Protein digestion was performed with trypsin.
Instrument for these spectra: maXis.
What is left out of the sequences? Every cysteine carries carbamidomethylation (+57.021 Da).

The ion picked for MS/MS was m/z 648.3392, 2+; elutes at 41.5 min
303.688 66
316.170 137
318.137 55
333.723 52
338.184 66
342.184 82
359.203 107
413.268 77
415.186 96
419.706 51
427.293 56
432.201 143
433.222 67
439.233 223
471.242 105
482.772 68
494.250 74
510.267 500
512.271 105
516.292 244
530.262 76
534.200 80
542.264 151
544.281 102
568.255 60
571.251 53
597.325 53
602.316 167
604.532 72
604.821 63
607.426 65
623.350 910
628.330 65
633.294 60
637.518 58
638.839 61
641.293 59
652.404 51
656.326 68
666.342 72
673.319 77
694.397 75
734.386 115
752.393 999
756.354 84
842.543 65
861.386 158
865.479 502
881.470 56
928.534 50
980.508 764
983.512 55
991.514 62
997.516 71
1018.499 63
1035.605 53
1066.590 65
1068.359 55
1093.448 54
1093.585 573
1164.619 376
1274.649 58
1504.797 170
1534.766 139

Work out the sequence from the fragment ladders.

The precursor, m/z 648.3392 with charge state 2+, has neutral mass 1294.664 Da.

Start at 19.018 (water plus a proton) and follow the y series from the C-terminus:
y2 338.184: +319.166 = a gap, perhaps R + Y
y3 439.233: +101.049 = T
y4 510.267: +71.034 = A
y5 623.350: +113.083 = L/I
y6 752.393: +129.043 = E
y7 865.479: +113.086 = L/I
y8 980.508: +115.029 = D
y9 1093.585: +113.077 = L/I
y10 1164.619: +71.034 = A
What is left from the last y ion to MH+: 131.05 = M

b series, read from the N-terminus, beginning at a proton (1.007):
b? 316.170: +315.163 = an unread stretch
b? 544.281: +228.111 = a gap, perhaps D + L/I, or E + V, or M + P
b? 673.319: +129.038 = E

Partial sequence: MALDLELAT[319.166 Da]. Read L as L or I.

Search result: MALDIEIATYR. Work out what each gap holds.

The gap of 319.166 is YR, calculated 319.164.
Its calculated mass is 1294.659 Da, and the precursor gives 1294.664.

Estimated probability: 99%
Explained peaks:
316.170 b3+
338.184 y2+
439.233 y3+
471.242 int. LDIE
510.267 y4+
544.281 b5+
623.350 y5+
673.319 b6+
734.386 y6-H2O+
752.393 y6+
865.479 y7+
980.508 y8+
1093.585 y9+
1164.619 y10+